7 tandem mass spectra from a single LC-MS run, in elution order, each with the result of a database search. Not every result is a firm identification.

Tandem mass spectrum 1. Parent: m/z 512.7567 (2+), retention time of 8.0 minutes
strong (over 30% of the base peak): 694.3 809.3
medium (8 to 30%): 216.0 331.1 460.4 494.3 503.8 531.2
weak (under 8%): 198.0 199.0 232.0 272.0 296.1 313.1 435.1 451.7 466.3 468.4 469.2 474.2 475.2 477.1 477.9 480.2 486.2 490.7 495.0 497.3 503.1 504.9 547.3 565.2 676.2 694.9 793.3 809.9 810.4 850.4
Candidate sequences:
1. SKDYAEVGR 99%
Organism: Homo sapiens
Termini: one end was not made by the enzyme
Interpreted peaks: 232.0 [y2], 531.2 [y5], 694.3 [y6], 809.3 [y7], 469.2 [y8^2], 216.0 [b2], 494.3 [b4], 565.2 [b5], 793.3 [b7], 198.0 [b2-H2O], 331.1 [y3 or b3], 460.4 [y8-H2O^2 or y4], 503.8 [precursor-H2O^2]

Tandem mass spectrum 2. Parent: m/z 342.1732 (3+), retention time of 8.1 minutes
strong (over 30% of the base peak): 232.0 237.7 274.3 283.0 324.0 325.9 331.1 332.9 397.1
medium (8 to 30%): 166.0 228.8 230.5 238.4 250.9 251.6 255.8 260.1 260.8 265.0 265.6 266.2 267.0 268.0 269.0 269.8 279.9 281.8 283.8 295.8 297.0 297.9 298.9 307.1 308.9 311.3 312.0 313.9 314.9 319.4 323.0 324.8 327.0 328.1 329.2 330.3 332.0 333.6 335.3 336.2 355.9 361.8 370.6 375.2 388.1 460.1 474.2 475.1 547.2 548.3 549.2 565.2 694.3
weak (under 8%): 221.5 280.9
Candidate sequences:
1. SKDYAEVGR 90%
Organism: Homo sapiens
Termini: one end was not made by the enzyme
Interpreted peaks: 232.0 [y2], 460.1 [y4], 230.5 [y4^2], 565.2 [b5], 283.0 [b5^2], 397.1 [b7^2], 221.5 [y4-H2O^2], 274.3 [b5-H2O^2], 331.1 [y3 or b3], 694.3 [y6 or b6]

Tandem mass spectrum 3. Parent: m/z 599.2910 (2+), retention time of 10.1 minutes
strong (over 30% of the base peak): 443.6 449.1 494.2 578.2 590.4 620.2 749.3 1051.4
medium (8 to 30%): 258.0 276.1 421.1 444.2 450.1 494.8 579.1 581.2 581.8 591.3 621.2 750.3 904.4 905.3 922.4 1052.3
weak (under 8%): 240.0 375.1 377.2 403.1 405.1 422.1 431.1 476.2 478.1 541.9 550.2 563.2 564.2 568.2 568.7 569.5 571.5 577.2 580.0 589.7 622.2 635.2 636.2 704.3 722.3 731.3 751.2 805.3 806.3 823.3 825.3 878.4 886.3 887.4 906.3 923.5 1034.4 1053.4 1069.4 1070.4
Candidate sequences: unidentified

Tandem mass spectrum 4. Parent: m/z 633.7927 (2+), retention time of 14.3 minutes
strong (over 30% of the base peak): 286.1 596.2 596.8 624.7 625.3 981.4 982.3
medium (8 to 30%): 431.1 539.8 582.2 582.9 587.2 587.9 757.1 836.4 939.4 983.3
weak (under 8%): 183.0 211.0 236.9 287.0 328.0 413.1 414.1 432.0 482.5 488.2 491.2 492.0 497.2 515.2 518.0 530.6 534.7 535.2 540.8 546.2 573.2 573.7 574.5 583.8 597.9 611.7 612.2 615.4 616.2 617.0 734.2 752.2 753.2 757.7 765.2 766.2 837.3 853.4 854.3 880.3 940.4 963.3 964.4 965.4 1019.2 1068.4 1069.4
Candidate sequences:
1. TPECPSHTQPLG 99%
Termini: one end was not made by the enzyme
Interpreted peaks: 286.1 [y3], 414.1 [y4], 515.2 [y5], 836.4 [y8], 939.4 [y9], 1068.4 [y10], 534.7 [y10^2], 328.0 [b3], 431.1 [b4], 752.2 [b7], 853.4 [b8], 981.4 [b9], 539.8 [b10^2], 596.2 [b11^2], 497.2 [y5-H2O], 413.1 [b4-H2O], 734.2 [b7-H2O], 963.3 [b9-H2O], 587.2 [a6 or b11-H2O^2], 624.7 [precursor-H2O^2], 432.0 [b4 iso1], 753.2 [b7 iso1], 837.3 [y8 iso1], 940.4 [y9 iso1], 982.3 [b9 iso1], 1069.4 [y10 iso1]

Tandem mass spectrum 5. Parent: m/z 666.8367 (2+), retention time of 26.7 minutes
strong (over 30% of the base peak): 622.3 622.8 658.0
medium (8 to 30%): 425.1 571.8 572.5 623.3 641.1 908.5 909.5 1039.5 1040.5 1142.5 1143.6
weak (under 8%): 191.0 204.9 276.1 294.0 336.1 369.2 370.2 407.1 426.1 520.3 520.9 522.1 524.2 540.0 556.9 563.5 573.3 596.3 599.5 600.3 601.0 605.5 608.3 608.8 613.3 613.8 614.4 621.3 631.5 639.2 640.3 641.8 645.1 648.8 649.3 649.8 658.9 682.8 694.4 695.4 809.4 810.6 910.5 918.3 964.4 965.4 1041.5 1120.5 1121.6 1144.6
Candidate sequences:
1. LVRPEVDVMCTA 99%
Organism: Homo sapiens
Termini: one end was not made by the enzyme
Interpreted peaks: 191.0 [y2], 294.0 [y3], 425.1 [y4], 524.2 [y5], 639.2 [y6], 964.4 [y9], 1120.5 [y10], 369.2 [b3], 694.4 [b6], 809.4 [b7], 908.5 [b8], 1039.5 [b9], 520.3 [b9^2], 1142.5 [b10], 571.8 [b10^2], 622.3 [b11^2], 407.1 [y4-H2O], 658.0 [precursor-H2O^2], 370.2 [b3 iso1], 426.1 [y4 iso1], 695.4 [b6 iso1], 810.6 [b7 iso1], 909.5 [b8 iso1], 965.4 [y9 iso1], 1040.5 [b9 iso1], 1121.6 [y10 iso1], 1143.6 [b10 iso1]

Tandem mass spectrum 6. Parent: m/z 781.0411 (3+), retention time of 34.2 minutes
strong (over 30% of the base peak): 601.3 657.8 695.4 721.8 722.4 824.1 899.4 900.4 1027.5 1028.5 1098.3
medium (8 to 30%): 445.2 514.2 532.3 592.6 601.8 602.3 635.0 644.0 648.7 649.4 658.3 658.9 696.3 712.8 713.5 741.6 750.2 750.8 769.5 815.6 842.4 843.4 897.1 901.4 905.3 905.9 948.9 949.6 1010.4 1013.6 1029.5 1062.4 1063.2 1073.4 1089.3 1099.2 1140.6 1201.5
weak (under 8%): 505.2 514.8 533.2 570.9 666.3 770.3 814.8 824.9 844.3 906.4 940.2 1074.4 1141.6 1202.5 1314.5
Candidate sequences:
1. IYEDHDATQQLQGFYSQVAK 90%
Interpreted peaks: 445.2 [y4], 532.3 [y5], 695.4 [y6], 842.4 [y7], 899.4 [y8], 1027.5 [y9], 1140.6 [y10], 570.9 [y10^2], 635.0 [y11^2], 844.3 [b7], 1073.4 [b9], 1201.5 [b10], 601.3 [b10^2], 1314.5 [b11], 657.8 [b11^2], 721.8 [b12^2], 750.2 [b13^2], 824.1 [b14^2], 905.9 [b15^2], 948.9 [b16^2], 1062.4 [b18^2], 1098.3 [b19^2], 712.8 [b12-H2O^2], 814.8 [b14-H2O^2], 514.2 [y9^2 or y5-H2O], 533.2 [y5 iso1], 696.3 [y6 iso1], 843.4 [y7 iso1], 900.4 [y8 iso1], 1028.5 [y9 iso1], 1074.4 [b9 iso1], 1141.6 [y10 iso1], 1202.5 [b10 iso1]

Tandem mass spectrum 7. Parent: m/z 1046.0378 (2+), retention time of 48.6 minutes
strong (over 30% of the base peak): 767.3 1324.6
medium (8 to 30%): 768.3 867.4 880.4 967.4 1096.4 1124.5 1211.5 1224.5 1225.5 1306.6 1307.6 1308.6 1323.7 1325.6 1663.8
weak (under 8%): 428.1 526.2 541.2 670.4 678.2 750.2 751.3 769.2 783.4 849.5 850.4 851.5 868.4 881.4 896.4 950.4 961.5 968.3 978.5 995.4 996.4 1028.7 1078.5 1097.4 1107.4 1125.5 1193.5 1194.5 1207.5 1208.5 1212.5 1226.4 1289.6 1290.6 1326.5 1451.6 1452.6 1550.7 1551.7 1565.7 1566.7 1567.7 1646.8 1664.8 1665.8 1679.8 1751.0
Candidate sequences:
1. GIEILNQVQESLPELSNHA 99%
Organism: Homo sapiens
Termini: one end was not made by the enzyme
Interpreted peaks: 428.1 [y4], 541.2 [y5], 767.3 [y7], 880.4 [y8], 967.4 [y9], 1096.4 [y10], 1224.5 [y11], 1323.7 [y12], 1451.6 [y13], 1565.7 [y14], 896.4 [y16^2], 526.2 [b5], 867.4 [b8], 995.4 [b9], 1124.5 [b10], 1211.5 [b11], 1324.6 [b12], 1550.7 [b14], 1663.8 [b15], 1078.5 [y10-H2O], 1207.5 [y11-NH3], 751.3 [b7-NH3], 849.5 [b8-H2O], 850.4 [b8-NH3], 978.5 [b9-NH3], 1193.5 [b11-H2O], 1194.5 [b11-NH3], 1306.6 [b12-H2O], 1646.8 [b15-NH3], 851.5 [b8-NH3 iso1], 868.4 [b8 iso1], 881.4 [y8 iso1], 968.3 [y9 iso1], 996.4 [b9 iso1], 1097.4 [y10 iso1], 1125.5 [b10 iso1], 1208.5 [y11-NH3 iso1], 1212.5 [b11 iso1], 1225.5 [y11 iso1], 1325.6 [b12 iso1], 1551.7 [b14 iso1], 1566.7 [y14 iso1], 1664.8 [b15 iso1]

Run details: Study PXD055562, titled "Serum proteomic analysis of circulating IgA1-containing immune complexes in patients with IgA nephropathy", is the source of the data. Source organism: Homo sapiens. The study asks which serum proteins travel with IgA1 in circulating immune complexes in IgA nephropathy. Serum IgA1 from patients and healthy controls was purified and separated by size exclusion chromatography into three molecular forms: immune complexes, polymeric IgA1 and monomeric IgA1. Each form was proteolytically digested and its proteome profiled by LC-MS. Digestion enzyme: trypsin. Recorded on LTQ Orbitrap Velos. Expect fragment mass errors of up to 0.5 m/z.